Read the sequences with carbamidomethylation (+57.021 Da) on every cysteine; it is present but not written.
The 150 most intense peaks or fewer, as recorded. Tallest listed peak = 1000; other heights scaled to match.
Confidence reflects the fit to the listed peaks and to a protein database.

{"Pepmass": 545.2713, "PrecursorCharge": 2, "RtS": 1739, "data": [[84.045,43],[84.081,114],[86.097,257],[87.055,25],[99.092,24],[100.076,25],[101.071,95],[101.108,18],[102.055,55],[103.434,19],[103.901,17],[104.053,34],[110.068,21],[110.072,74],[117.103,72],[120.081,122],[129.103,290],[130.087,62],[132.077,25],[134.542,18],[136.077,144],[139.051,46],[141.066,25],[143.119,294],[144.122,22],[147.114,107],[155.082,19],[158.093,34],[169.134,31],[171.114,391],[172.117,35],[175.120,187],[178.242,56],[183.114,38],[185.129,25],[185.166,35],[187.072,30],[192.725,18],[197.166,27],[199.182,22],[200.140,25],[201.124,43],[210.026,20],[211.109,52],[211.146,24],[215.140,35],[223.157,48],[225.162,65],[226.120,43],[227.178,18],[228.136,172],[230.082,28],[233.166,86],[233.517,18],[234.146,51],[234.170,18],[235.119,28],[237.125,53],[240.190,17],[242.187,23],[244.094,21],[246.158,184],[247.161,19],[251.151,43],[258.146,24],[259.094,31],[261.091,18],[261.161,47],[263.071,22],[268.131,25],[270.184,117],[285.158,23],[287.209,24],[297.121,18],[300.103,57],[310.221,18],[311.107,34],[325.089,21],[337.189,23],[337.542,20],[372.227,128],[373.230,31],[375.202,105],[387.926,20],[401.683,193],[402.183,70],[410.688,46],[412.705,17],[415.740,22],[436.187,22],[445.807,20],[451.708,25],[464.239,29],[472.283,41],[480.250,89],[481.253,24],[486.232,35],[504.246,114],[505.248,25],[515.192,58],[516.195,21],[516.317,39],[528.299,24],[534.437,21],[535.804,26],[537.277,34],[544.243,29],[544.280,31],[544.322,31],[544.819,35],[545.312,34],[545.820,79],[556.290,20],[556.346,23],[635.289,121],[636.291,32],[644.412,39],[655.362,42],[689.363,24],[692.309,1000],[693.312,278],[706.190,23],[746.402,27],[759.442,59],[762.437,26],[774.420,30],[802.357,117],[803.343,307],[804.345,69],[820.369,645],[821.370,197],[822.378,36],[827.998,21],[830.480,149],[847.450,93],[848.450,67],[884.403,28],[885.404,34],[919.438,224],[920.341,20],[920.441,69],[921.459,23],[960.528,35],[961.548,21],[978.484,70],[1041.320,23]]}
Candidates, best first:
- GLVQGMEEAR: 0.99
PTMs: none | Chemical formula: C44H76N14O16S | Calculated mass: 1088.5284 Da | Error: -0.4 ppm | Share of listed intensity explained: 57% | Bond coverage: 8 of 9 | Taxon: Prevotella intermedia | Measured neutral mass: 1088.528 Da | Residues the ladder does not order: G1-L2
Peaks accounted for: 175.120 y1+; 246.158 y2+; 375.202 y3+; 504.246 y4+; 635.289 y5+; 692.309 y6+; 820.369 y7+; 410.688 y7++; 919.438 y8+; 171.114 b2+; 270.184 b3+; 158.093 y1-NH3+; 486.232 y4-H2O+; 802.357 y7-H2O+; 803.343 y7-NH3+; 401.683 y7-H2O++; 451.708 y8-NH3++; 143.119 a2+; 242.187 a3+; 200.140 int(VQ-CO); 228.136 int(VQ); 259.094 int(EE); 261.091 int(ME); 285.158 int(VQG); 84.045 Imm-E-H2O; 86.097 Imm-L/I; 101.071 Imm-Q; 102.055 Imm-E; 104.053 Imm-M; 144.122 a2+ isotope; 172.117 b2+ isotope; 247.161 y2+ isotope; 402.183 y7-H2O++ isotope; 505.248 y4+ isotope; 636.291 y5+ isotope; 693.312 y6+ isotope; 804.345 y7-NH3+ isotope; 821.370 y7+ isotope; 822.378 y7+ 2nd isotope; 920.441 y8+ isotope
Probable second peptide in the scan: FLADKELVR [z=2] - 261.161 b2+; 516.317 y4+; 644.412 y5+; 759.442 y6+; 830.480 y7+

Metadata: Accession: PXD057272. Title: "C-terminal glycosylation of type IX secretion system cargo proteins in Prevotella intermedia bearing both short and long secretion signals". Sample species: Prevotella intermedia ATCC 25611 = DSM 20706. Sample details: strain: ATCC 25611; medium: brain-heart infusion and tryptic soy broth with hemin, vitamin K and cysteine; time: 24 h growth. Enzyme used for proteolysis: trypsin. Tandem mass spectra were obtained on Orbitrap Fusion Lumos.